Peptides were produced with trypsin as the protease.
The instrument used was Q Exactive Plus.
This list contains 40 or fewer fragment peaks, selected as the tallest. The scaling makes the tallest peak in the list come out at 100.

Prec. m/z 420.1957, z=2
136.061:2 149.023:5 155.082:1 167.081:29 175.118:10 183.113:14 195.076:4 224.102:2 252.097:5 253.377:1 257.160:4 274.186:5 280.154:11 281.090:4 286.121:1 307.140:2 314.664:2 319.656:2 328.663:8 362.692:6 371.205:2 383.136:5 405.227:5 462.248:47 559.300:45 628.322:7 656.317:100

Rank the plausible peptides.
* LS[Phospho]PGMVR	99%

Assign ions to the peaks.
462.248	y4
559.300	y5
183.113	b2-H3PO4
280.154	y5++
175.118	y1
628.322	y6-H3PO4
405.227	y3
274.186	y2
257.160	y2-NH3
281.090	b2
371.205	p-H3PO4++
314.664	y6-H3PO4++
286.121	internal PGM
155.082	internal PG

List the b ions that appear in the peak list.
b2.

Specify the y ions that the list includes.
y1, y2, y3, y4 and y5.

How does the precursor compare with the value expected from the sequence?
The computed m/z is 420.1959; the error is therefore -0.5 ppm.